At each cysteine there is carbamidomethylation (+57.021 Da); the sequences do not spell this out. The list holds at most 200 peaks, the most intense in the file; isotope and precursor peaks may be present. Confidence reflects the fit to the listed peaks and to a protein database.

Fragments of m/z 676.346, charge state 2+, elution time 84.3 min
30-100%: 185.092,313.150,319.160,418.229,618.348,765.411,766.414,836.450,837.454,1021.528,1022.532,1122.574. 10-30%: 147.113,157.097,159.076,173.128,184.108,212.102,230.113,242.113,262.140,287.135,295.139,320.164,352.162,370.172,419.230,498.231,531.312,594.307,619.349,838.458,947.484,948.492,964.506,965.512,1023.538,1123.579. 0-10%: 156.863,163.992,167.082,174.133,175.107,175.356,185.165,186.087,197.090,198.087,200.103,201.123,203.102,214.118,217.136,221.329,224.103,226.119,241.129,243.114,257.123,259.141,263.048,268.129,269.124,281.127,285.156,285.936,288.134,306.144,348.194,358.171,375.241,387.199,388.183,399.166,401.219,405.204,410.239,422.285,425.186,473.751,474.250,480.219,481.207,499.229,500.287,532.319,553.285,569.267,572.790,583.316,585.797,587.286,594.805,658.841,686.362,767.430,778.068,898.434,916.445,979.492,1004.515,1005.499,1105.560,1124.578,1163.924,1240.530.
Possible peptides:
* AGTTGQAFSLVGDK (confident)
Mods: none
Formula: C58H94N16O21
Backbone bonds with an ion: 11 of 13
From protein: ATP-dependent RNA helicase (B9G79_02180, A0A1Z3N4Q4)
Location: 357-370
Interpreted peaks: y10 (1021.528), y3 (319.160), y8 (836.450), y7 (765.411), y10 isotope (1022.532), y4 (418.229), y8 isotope (837.454), y6 (618.348), y7 isotope (766.414), int(TT-H2O) (185.092), y11 (1122.574), b4-H2O (313.150), y9 (964.506), y5 (531.312), b3-H2O (212.102), y1 (147.113), y11 isotope (1123.579), b3 (230.113), y9 isotope (965.512), y6 isotope (619.349), y9-NH3 (947.484), y2 (262.140), b5-H2O (370.172), int(SL-CO) (173.128), int(TGQ) (287.135), b6-H2O (498.231), y9-NH3 isotope (948.492), int(VG) (157.097), y10 2nd isotope (1023.538), int(AFSL) (419.230), int(GT) (159.076), y8 2nd isotope (838.458), y3 isotope (320.164), b7-H2O (569.267), int(GQ) (186.087), int(TGQA) (358.171), int(AFS-H2O) (288.134), y9-NH3²⁺ (474.250), int(TT-CO) (175.107), y11-NH3 (1105.560), b10-H2O (916.445), int(TT) (203.102), int(TGQ-H2O) (269.124), y9-H2O²⁺ (473.751), int(SL) (201.123), y11 2nd isotope (1124.578), int(GQA) (257.123), b6-H2O isotope (499.229), y5 isotope (532.319), y11-NH3²⁺ (553.285), b5 (388.183), int(AFS) (306.144), int(QA) (200.103), int(SL-CO) isotope (174.133)

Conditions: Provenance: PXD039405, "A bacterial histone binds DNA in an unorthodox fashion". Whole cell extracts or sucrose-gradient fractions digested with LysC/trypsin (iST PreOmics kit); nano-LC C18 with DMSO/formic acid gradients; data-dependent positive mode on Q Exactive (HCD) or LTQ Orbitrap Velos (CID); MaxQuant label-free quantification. Recorded for this sample: organism: Bdellovibrio bacteriovorus; material: cells; extract: whole cell extract; method: Q Exactive, HCD, 120 min gradient. Cleaved with trypsin. Acquired with HCD fragmentation.